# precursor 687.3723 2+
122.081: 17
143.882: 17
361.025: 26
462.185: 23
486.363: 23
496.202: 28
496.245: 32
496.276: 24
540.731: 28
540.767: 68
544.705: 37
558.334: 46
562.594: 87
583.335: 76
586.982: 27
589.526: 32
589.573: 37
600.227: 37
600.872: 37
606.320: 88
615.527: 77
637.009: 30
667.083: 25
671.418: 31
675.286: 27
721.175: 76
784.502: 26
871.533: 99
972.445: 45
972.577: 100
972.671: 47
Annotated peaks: 972.58 y(9), 871.53 y(8), 558.33 y(5), 671.42 y(6), 784.50 y(7)
Candidate peptides: {"SGEQTSIIALQAR": "90%"}
Mods: none | Formula: C57H100N18O21 | Theoretical neutral mass: 1372.7310 Da | Matched intensity: 22% | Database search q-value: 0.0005 | Protein match: Uncharacterized protein (SS50377_12226, V6LTB9) | Protein positions: 193-205 | Species: Spironucleus salmonicida | Measured neutral mass: 1372.730 Da | Order taken from the database: S1-Q4, A9-R13

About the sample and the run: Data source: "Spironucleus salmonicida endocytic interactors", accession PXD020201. Sample from Spironucleus salmonicida. The study looks at the endocytic system of Giardia lamblia and related metamonads, including clathrin heavy chain (CHC) and light chain across lineages. For Spironucleus salmonicida, HA-tagged CHC interactors were identified by native (non-cross-linked) co-immunoprecipitation, with co-IPs from non-transgenic wild-type parasites as controls. Conditions of this sample: extract: native anti-HA co-immunoprecipitation eluate. Protease: trypsin. The instrument used was Orbitrap Fusion Lumos.